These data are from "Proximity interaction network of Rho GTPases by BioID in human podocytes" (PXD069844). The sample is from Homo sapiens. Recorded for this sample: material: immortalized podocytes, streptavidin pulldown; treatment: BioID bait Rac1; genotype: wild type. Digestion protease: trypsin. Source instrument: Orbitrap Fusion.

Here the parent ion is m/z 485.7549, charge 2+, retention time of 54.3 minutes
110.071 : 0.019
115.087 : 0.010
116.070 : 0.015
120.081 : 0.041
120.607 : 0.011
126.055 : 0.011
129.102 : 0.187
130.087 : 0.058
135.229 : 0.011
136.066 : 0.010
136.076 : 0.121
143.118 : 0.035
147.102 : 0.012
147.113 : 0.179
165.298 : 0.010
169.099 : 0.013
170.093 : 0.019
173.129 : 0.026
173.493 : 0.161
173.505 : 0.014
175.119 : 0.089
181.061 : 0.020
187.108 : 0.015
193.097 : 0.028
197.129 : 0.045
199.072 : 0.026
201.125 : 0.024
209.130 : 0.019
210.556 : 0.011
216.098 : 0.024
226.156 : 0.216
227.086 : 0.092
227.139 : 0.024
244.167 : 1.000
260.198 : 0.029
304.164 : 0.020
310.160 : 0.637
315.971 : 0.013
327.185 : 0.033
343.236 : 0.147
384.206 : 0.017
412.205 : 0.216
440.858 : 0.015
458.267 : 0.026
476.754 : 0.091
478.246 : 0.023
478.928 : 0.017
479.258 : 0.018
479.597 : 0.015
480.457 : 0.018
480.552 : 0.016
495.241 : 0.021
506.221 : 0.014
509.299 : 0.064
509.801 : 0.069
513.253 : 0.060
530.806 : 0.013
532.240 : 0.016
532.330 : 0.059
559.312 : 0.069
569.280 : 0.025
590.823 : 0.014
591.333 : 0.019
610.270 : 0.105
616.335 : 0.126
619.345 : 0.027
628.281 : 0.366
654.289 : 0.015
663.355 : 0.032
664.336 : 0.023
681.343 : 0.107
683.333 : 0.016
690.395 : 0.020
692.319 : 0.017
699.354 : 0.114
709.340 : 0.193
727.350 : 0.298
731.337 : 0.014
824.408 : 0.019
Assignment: K(bio)GTDVPK
Estimated confidence: probable, 90%
Monoisotopic mass: 969.4954 Da | Precursor mass error: -0.1 ppm | Matched intensity: 61% | Cleavages seen: 6 of 6 | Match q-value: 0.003 | Neutral mass: 969.495 Da | Order not shown by the fragments: none
Labelled peaks:
- 244.167: y2
- 628.281: b4
- 727.350: b5
- 412.205: b2
- 226.156: y2-H2O
- 709.340: b5-H2O
- 129.102: y1-H2O
- 147.113: y1
- 343.236: y3
- 616.335: y6
- 699.354: a5
- 610.270: b4-H2O
- 476.754: p-H2O^2+
- 559.312: y5
- 513.253: b3
- 130.087: y1-NH3
- 197.129: int. VP
- 327.185: a1
- 458.267: y4
- 227.139: y2-NH3
- 495.241: b3-H2O
- 824.408: b6
- 384.206: a2